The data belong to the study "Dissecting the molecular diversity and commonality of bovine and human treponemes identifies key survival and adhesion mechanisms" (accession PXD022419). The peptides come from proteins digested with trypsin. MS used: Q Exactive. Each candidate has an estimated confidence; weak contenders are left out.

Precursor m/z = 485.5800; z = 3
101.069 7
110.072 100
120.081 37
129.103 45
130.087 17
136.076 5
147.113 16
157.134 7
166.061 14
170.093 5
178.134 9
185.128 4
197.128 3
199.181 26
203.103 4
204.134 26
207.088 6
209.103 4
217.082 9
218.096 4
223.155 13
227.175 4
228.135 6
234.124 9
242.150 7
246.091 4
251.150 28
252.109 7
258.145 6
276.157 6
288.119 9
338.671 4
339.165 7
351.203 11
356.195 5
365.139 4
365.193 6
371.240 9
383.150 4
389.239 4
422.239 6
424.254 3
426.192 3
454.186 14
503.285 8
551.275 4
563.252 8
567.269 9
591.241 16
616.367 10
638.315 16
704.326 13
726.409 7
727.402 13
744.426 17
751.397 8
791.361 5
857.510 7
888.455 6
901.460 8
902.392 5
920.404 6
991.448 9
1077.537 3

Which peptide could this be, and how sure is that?
LHNMAHLSEAFGK (0.99)

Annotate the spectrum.
110.07 [imm(H)], 129.10 [y1-H2O], 120.08 [imm(F)], 251.15 [b2], 204.13 [y2], 130.09 [y1-NH3], 147.11 [y1], 638.32 [y6], 454.19 [internal-HNMA], 704.33 [b6], 223.16 [a2], 351.20 [y3], 288.12 [internal-SEA], 217.08 [internal-SE], 567.27 [b5], 751.40 [y7], 252.11 [internal-HN], 422.24 [y4], 888.46 [y8], 365.19 [b3], 383.15 [internal-HNM], 218.10 [internal-NM-CO], 246.09 [internal-NM], 209.10 [internal-AH]
Likely interfering peptide: ILQLNIEK (2+), giving 227.18 [b2], 276.16 [y2], 389.24 [y3], 503.29 [y4], 616.37 [y5], 744.43 [y6], 857.51 [y7]